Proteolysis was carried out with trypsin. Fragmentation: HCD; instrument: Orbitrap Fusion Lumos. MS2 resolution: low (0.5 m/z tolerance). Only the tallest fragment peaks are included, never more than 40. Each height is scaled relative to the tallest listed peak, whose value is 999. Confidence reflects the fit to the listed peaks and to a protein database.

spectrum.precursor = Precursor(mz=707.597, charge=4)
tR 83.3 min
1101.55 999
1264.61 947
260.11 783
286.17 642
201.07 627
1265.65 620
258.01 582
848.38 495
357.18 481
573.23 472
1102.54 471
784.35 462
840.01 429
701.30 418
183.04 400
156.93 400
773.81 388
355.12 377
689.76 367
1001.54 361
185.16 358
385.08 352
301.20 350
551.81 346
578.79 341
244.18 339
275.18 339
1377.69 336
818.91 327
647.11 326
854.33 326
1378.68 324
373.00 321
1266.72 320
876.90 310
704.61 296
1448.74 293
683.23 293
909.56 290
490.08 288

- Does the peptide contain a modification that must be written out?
  Modifications to report: none.

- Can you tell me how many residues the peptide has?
  Length: 25 residues.

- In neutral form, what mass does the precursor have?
  It comes to 2826.359 Da, via (m/z − 1.00728) × 4.

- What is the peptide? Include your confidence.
  SGDLAEQFLDDSTALYTFAESYKKK
Confidence in the match: confident

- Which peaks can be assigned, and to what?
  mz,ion
275.18,y2
1101.55,y9
1264.61,y10
1377.69,y11
1448.74,y12
818.91,y14^2+
876.90,y15^2+
260.11,b3
573.23,b6
701.30,b7
848.38,b8
355.12,b4-H2O
683.23,b7-H2O
1102.54,y9 isotope
1265.65,y10 isotope
1378.68,y11 isotope